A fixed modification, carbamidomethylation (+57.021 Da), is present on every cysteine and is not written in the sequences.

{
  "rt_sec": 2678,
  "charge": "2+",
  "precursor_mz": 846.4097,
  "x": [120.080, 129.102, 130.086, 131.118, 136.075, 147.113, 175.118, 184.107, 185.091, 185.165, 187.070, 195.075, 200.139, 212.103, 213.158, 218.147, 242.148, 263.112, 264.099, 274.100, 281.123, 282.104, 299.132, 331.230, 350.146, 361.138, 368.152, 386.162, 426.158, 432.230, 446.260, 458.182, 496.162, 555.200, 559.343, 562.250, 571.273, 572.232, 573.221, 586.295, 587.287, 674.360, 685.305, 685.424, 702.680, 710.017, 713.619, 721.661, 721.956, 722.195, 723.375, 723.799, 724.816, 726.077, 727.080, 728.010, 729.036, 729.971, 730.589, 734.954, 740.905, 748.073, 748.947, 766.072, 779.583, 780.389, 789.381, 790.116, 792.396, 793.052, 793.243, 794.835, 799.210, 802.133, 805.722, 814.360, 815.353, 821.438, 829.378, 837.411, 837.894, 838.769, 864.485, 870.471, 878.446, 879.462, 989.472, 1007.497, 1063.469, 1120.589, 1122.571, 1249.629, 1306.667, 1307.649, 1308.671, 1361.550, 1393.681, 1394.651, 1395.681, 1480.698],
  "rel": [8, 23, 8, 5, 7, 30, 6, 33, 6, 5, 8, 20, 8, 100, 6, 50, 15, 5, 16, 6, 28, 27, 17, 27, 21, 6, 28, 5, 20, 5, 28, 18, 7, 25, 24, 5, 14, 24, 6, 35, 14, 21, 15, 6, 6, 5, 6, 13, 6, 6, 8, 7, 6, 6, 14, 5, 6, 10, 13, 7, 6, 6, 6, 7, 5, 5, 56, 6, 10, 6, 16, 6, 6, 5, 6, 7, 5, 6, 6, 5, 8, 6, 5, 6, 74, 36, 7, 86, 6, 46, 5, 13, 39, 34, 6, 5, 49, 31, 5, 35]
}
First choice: NPSSGEIEGFDIDIAK [0.99]
PTMs: none
Theoretical neutral mass: 1690.8050 Da
Precursor error: -0.1 ppm
Share of listed intensity explained: 65%
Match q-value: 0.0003
Protein: ABC transporter glutamine-binding protein GlnH (glnH, O34563)
Protein positions: 63-78
Species: Bacillus subtilis
Annotated peaks: 120.080 -> imm F, 129.102 -> y1-18, 130.086 -> y1-17, 147.113 -> y1, 184.107 -> a2, 185.091 -> internal-PS, 187.070 -> internal-GE, 195.075 -> b2-17, 200.139 -> y2-18, 212.103 -> b2, 218.147 -> y2, 274.100 -> internal-SGE, 281.123 -> b3-18, 282.104 -> b3-17, 299.132 -> b3, 331.230 -> y3, 368.152 -> b4-18, 386.162 -> b4, 426.158 -> b5-17, 446.260 -> y4, 555.200 -> b6-17, 559.343 -> y5, 571.273 -> internal-PSSGEI, 572.232 -> b6, 674.360 -> y6, 685.305 -> b7, 780.389 -> y15-18^2, 789.381 -> y15^2, 814.360 -> b8, 821.438 -> y7, 837.411 -> prec-18^2, 837.894 -> prec-17^2, 878.446 -> y8, 1007.497 -> y9, 1120.589 -> y10, 1249.629 -> y11, 1306.667 -> y12, 1393.681 -> y13, 1480.698 -> y14

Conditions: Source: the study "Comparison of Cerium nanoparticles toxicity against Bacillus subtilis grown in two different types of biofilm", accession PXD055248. Source species: Bacillus subtilis. Sample details: strain: NCIB3610. The peptides come from proteins digested with trypsin. The mass spectrometer was Q Exactive.